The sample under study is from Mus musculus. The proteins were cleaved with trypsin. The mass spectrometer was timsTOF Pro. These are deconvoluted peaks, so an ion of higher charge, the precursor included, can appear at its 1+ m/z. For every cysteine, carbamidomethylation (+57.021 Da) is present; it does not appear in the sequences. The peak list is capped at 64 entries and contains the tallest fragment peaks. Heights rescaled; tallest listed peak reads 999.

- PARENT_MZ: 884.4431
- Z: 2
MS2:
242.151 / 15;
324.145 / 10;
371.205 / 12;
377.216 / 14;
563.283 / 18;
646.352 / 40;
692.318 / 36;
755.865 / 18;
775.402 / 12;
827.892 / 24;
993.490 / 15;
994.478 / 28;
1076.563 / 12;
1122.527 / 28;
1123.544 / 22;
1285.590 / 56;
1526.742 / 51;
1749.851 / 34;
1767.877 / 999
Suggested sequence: LQQLYESK(hib)EGETTR 0.85
Modified residues: hydroxyisobutyrylation on K8; Formula: C75H122N20O29; Precursor error: +1.7 ppm; Matched intensity: 91%; Bond coverage: 8 of 13; From protein: Coiled-coil domain-containing protein 186 (Ccdc186, Q8C9S4); Position in protein: 379-392; Organism: Mus musculus; Neutral mass: 1766.872 Da
What each peak is:
| m/z | ion |
|---|---|
| 242.15 | b(2) |
| 377.22 | y(3) |
| 563.28 | y(5) |
| 646.35 | b(5) |
| 692.32 | y(6) |
| 775.40 | b(6) |
| 827.89 | y(13) 2+ |
| 993.49 | y(8) |
| 1076.56 | b(8) |
| 1122.53 | y(9) |
| 1285.59 | y(10) |
| 1526.74 | y(12) |
| 1767.88 | prec |